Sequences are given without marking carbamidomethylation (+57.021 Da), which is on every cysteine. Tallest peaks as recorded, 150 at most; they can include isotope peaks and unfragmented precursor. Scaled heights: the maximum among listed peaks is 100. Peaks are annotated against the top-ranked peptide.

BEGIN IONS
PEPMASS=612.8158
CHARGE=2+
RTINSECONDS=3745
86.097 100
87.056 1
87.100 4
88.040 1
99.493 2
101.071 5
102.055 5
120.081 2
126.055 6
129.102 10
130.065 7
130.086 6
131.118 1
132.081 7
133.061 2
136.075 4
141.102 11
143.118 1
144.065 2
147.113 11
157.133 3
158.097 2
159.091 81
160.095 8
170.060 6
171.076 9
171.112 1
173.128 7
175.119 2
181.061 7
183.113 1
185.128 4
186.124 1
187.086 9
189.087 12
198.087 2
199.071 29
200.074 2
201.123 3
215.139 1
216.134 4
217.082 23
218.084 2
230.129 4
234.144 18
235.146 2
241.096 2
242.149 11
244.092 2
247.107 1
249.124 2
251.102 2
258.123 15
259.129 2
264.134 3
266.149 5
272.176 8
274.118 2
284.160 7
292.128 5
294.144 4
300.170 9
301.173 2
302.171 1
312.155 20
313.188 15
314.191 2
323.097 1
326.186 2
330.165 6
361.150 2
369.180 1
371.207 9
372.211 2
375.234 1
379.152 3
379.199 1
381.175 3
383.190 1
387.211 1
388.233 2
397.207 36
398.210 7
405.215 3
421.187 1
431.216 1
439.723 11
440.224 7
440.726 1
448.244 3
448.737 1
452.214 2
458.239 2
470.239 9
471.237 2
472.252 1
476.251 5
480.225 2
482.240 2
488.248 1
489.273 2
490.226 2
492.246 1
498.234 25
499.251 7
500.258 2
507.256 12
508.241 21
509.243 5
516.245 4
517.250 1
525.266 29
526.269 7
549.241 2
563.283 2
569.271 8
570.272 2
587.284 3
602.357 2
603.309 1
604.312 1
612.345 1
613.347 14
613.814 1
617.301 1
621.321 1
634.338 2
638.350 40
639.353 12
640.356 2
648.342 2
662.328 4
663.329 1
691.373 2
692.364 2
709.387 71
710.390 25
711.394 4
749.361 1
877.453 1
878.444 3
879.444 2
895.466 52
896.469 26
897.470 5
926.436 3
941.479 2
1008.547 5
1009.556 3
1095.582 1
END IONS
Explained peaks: y1 +K = 147.11, y2 +S = 234.14, y3 +Y = 397.21, y4 +Q = 525.27, y5 +I = 638.35, y6 +A = 709.39, y7 +W = 895.47, y8 +I = 1008.55, y9 +S = 1095.58, b2 +ES = 217.08, b3 +I = 330.17, b4 +W = 516.25, b5 +A = 587.28, y1-H2O = 129.10, y1-NH3 = 130.09, y2-H2O = 216.13, y3-H2O = 379.20, y4-H2O = 507.26, y4-NH3 = 508.24, y5-NH3 = 621.32, y6-H2O = 691.37, y6-NH3 = 692.36, y7-H2O = 877.45, y7-NH3 = 878.44, y7-NH3++ = 439.72, b2-H2O = 199.07, b3-H2O = 312.16, b4-H2O = 498.23, b5-H2O = 569.27, a1 = 102.06, a2 = 189.09, a3 = 302.17, a4 = 488.25, AI-CO internal = 157.13, SI-CO internal = 173.13, SI-H2O internal = 183.11, AI internal = 185.13, SI internal = 201.12, WA-CO internal = 230.13, IQ internal = 242.15, YS internal = 251.10, WA internal = 258.12, QY-CO internal = 264.13, IW-CO internal = 272.18, QY internal = 292.13, IW internal = 300.17, AIQ internal = 313.19, IWA internal = 371.21, IQY internal = 405.22, SIWA internal = 458.24, AIQY internal = 476.25, IQYS internal = 492.25, L/I immonium = 86.10, Q immonium = 101.07, Y immonium = 136.08, W immonium = 159.09, L/I immonium isotope = 87.10, W immonium isotope = 160.10, b2-H2O isotope = 200.07, b2 isotope = 218.08, y2 isotope = 235.15, WA internal isotope = 259.13, IW internal isotope = 301.17, AIQ internal isotope = 314.19, IWA internal isotope = 372.21, y3 isotope = 398.21, y7-NH3++ isotope = 440.22, y7-NH3++ 2nd isotope = 440.73, y4-NH3 isotope = 509.24, b4 isotope = 517.25, y4 isotope = 526.27, b5-H2O isotope = 570.27, y5 isotope = 639.35, y5 2nd isotope = 640.36, y6 isotope = 710.39, y6 2nd isotope = 711.39, y7-NH3 isotope = 879.44, y7 isotope = 896.47, y7 2nd isotope = 897.47, y8 isotope = 1009.56
Call: ESIWAIQYSK (high, 99%)
Modifications: none
Formula: C57H85N13O17
Precursor error: -1.3 ppm
Intensity explained: 82%
Bonds covered: 9 of 9
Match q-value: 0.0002
Protein match: SusD/RagB family protein (PBR_2401, D8DUK8)
Organism: Segatella baroniae
Observed mass: 1223.617 Da

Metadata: Material from Segatella baroniae B14 was analysed. Conditions of this sample: strain: B14; material: cells; medium: M2-B. The protease here was trypsin. Peptides were fragmented with HCD and the spectra were recorded on Q Exactive HF.